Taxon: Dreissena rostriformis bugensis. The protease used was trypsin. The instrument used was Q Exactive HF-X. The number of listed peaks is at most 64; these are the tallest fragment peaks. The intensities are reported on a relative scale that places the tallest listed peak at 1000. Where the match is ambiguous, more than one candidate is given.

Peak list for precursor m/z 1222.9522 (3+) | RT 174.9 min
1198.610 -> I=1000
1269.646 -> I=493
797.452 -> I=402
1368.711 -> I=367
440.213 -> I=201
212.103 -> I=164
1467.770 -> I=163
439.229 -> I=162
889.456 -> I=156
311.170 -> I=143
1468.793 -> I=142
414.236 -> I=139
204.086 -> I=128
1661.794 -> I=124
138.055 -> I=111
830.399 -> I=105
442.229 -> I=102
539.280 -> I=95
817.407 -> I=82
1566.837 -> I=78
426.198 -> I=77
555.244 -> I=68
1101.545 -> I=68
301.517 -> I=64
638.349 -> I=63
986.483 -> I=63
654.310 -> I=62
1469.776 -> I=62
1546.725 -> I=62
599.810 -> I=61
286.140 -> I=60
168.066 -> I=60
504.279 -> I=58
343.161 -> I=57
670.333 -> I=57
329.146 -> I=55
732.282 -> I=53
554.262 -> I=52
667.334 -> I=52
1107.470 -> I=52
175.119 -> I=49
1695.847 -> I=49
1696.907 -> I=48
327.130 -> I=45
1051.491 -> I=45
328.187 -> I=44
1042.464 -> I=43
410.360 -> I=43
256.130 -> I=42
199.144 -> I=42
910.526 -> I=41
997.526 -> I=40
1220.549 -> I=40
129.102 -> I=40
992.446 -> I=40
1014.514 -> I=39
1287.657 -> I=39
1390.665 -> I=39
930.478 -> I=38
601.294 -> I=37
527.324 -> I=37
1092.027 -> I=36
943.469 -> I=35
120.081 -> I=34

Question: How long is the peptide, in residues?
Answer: The peptide has 33 residues.

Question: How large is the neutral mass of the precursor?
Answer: 3665.835 Da; that is (m/z − 1.00728) times 3.

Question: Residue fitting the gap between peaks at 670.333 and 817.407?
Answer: Peak-to-peak difference 147.074; matches phenylalanine (F), residue mass 147.068.

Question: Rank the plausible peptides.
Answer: GVDGIIDFINKDC[+57.0215]VDPNVEVVVAPSAIYLDYTR
Match confidence: firm

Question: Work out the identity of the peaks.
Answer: imm. F at 120.081 | a2 at 129.102 | y1 at 175.119 | int(VV) at 199.144 | int(PN) at 212.103 | int(APS) at 256.130 | int(DGI) at 286.140 | int(PNV) at 311.170 | int(DPN) at 327.130 | int(VEV) at 328.187 | b4 at 329.146 | int(NVE) at 343.161 | a5 at 414.236 | int(VDPN) at 426.198 | y3 at 439.229 | int(PNVE) at 440.213 | b5 at 442.229 | int(PNVEV) at 539.280 | y4 at 554.262 | int(YLDY) at 555.244 | y10++ at 599.810 | int(PNVEVV) at 638.349 | y5 at 667.334 | b7 at 670.333 | b8 at 817.407 | y6 at 830.399 | y16-NH3++ at 889.456 | b9 at 930.478 | b18++ at 986.483 | y8 at 1014.514 | b20-NH3++ at 1092.027 | y9 at 1101.545 | y10 at 1198.610 | y11 at 1269.646 | b12 at 1287.657 | y12 at 1368.711 | y13 at 1467.770 | y14 at 1566.837 | b15 at 1661.794

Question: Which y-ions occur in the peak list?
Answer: y1, y3, y4, y5, y6, y8, y9, y10, y11, y12, y13 and y14.

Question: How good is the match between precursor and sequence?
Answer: Calculation gives m/z 1222.9502, hence an error of +1.7 ppm.